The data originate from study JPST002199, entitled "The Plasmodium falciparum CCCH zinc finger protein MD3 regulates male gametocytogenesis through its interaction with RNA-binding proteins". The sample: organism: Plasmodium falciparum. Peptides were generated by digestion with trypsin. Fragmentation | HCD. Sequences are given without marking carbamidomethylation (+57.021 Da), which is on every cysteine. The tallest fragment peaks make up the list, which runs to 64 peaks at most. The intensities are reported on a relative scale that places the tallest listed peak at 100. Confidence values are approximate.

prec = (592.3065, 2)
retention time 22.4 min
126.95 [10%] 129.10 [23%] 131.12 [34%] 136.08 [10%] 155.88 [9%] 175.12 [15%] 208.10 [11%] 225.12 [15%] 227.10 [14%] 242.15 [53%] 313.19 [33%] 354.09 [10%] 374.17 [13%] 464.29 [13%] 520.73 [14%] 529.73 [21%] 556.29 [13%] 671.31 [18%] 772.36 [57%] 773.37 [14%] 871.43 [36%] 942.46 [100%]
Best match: LQAVTDDH(ox)IR
Confidence in the match: 0.70
Other candidates: none close
Observed mass: 1182.598 Da
Fragment annotation:
ion	m/z
y1	175.12
b2-NH3	225.12
b2	242.15
b3	313.19
y4	556.29
y5	671.31
y6	772.36
y7	871.43
y8	942.46